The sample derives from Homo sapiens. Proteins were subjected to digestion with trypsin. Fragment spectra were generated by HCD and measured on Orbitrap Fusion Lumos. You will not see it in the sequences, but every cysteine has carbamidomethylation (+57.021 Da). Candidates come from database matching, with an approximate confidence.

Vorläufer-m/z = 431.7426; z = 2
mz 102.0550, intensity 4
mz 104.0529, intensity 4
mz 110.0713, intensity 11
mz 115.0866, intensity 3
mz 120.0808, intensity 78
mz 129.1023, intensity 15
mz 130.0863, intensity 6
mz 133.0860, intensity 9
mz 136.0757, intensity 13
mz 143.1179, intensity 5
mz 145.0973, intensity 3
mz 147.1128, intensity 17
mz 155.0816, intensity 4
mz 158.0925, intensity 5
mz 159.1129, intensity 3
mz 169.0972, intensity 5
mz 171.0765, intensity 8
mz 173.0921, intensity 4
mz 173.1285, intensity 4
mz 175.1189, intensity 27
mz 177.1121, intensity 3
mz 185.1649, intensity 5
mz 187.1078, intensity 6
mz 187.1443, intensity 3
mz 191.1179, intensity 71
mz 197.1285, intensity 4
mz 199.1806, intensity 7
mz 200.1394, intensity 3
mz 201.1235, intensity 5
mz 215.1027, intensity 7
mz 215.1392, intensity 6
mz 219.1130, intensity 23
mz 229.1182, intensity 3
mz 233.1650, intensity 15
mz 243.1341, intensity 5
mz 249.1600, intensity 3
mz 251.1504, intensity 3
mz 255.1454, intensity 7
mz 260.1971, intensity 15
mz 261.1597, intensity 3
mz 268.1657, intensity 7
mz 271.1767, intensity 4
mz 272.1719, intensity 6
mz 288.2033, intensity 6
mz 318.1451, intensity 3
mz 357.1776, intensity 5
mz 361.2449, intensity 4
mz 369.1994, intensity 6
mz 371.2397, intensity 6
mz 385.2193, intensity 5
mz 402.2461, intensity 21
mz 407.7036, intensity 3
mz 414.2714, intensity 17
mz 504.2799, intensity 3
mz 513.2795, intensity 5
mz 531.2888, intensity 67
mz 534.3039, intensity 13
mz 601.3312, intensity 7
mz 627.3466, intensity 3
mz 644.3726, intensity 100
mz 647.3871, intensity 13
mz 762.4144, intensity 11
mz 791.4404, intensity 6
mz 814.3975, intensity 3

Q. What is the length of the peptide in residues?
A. Its length is 7 residues.

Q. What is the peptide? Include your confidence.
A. {"AFIENLR": "high, 99%"}

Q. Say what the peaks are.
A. immonium E (102.06); immonium F (120.08); y1-NH3+ (158.09); y1+ (175.12); a2+ (191.12); internal IE-CO (215.14); b2+ (219.11); internal FI-CO (233.17); internal IE (243.13); internal FI (261.16); y2-NH3+ (271.18); y2+ (288.20); internal IEN (357.18); y3-NH3+ (385.22); y3+ (402.25); y4-H2O+ (513.28); y4+ (531.29); y5-NH3+ (627.35); y5+ (644.37); y6+ (791.44)

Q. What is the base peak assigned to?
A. m/z 644.3726 is labelled y5+, which refers to the last 5 residues (IENLR), charge 1+.

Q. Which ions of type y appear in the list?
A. y1, y2, y3, y4, y5 and y6.

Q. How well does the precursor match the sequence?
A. Calculated m/z: 431.7427; error: -0.2 ppm.